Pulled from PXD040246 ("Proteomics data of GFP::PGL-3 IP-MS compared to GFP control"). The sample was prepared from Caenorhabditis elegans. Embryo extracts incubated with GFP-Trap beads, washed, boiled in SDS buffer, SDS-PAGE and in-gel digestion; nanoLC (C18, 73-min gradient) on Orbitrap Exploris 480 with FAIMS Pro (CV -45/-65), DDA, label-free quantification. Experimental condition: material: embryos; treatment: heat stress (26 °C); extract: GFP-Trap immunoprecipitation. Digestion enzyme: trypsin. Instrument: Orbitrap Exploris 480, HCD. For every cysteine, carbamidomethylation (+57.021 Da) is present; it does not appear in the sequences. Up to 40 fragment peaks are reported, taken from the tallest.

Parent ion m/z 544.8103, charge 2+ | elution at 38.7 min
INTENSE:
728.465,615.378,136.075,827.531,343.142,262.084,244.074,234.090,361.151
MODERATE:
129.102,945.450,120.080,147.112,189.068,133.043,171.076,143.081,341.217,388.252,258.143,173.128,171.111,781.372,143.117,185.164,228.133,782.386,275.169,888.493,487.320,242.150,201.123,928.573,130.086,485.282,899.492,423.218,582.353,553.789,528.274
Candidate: CTVIGAVLQK (prob. 99%)
Chemical formula: C47H85N13O14S; Precursor error: +0.1 ppm; Share of listed intensity explained: 70%; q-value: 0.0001; Measured neutral mass: 1087.606 Da; Order not shown by the fragments: G5-A6
Peak labels: y7 at 728.465; y6 at 615.378; y8 at 827.531; b3-H2O at 343.142; b2 at 262.084; b2-H2O at 244.074; a2 at 234.090; b3 at 361.151; y1-H2O at 129.102; y1 at 147.112; a1 at 133.043; internal VLQ at 341.217; y3 at 388.252; y2-NH3 at 258.143; internal TV-CO at 173.128; internal IG at 171.111; internal IG-CO at 143.117; internal GAV at 228.133; y2 at 275.169; y4 at 487.320; internal TV at 201.123; y9 at 928.573; y1-NH3 at 130.086